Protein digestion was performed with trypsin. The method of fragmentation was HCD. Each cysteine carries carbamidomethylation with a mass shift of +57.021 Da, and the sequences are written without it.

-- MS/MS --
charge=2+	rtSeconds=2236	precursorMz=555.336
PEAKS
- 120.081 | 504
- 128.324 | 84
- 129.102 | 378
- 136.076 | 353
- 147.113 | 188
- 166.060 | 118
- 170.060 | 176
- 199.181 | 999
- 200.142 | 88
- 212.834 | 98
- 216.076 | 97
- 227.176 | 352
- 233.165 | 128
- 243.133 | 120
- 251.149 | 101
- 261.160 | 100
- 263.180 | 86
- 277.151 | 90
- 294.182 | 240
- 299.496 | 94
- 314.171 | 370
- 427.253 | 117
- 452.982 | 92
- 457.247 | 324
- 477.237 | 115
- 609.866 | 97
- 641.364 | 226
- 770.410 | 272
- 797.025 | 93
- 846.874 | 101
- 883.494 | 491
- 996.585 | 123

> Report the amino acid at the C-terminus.
K, that is, lysine.

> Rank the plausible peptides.
ILIEAIYFK
Match probability: 0.99
Runners-up: none

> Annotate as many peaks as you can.
120.08 [immonium F], 129.10 [y1-H2O], 136.08 [immonium Y], 147.11 [y1], 199.18 [a2], 227.18 [b2], 243.13 [int. IE], 277.15 [y2-NH3], 294.18 [y2], 314.17 [int. IEA], 427.25 [int. LIEA], 457.25 [y3], 477.24 [int. EAIY], 641.36 [y5], 770.41 [y6], 883.49 [y7], 996.59 [y8]

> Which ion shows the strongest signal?
m/z 199.181 is a2: the first 2 residues (IL), charge 1+, minus CO.